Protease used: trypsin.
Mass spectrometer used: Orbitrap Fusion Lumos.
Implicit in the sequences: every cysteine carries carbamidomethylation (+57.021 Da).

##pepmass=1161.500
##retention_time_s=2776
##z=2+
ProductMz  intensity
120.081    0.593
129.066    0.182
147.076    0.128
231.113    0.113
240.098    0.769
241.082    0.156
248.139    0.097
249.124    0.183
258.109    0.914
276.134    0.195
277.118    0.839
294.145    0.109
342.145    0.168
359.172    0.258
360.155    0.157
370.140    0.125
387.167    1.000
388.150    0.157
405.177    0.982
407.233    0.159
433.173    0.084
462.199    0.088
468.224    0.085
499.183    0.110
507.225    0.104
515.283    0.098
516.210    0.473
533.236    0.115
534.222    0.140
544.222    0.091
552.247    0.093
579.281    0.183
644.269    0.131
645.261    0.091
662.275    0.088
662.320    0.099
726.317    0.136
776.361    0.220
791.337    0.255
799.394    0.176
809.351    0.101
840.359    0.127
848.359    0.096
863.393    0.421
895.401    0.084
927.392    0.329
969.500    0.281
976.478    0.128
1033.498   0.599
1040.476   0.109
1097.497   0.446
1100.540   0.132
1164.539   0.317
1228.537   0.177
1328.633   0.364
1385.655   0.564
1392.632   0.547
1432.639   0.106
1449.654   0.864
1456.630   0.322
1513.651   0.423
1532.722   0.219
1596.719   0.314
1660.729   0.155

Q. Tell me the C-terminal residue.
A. The residue is lysine (K).

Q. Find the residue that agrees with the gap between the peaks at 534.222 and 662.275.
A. The match is glutamine (Q): gap 128.053, residue mass 128.059.

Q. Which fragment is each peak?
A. 387.17 b3-H2O+ | 405.18 b3+ | 258.11 b2+ | 1449.65 y14-CH4SO+ | 277.12 FE internal | 240.10 b2-H2O+ | 1033.50 y10-CH4SO+ | 120.08 immonium F | 1392.63 y13-CH4SO+ | 516.21 b4-H2O+ | 1097.50 y10+ | 1513.65 y14+ | 863.39 y8-CH4SO+ | 927.39 y8+ | 1456.63 y13+ | 1164.54 y11-CH4SO+ | 1596.72 y15-CH4SO+ | 791.34 b6-H2O+ | 776.36 y7-CH4SO+ | 276.13 QF internal | 579.28 y5+ | 249.12 FE-CO internal | 1228.54 y11+ | 407.23 y3+ | 388.15 b3-NH3+ | 241.08 b2-NH3+ | 1660.73 y15+ | 534.22 b4+ | 726.32 y6+ | 644.27 b5-H2O+ | 976.48 y9-CH4SO+ | 840.36 y7+ | 533.24 QFEQ internal | 1040.48 y9+ | 809.35 b6+ | 662.32 y6-CH4SO+ | 515.28 y5-CH4SO+ | 248.14 QF-CO internal | 848.36 b7-H2O+ | 552.25 FEQF internal | 462.20 EQFG internal | 662.28 b5+ | 433.17 GDM[Oxidation]I internal

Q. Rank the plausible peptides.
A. EQFEQFGPMMGLSNM[Oxidation]GDM[Oxidation]IK, 0.99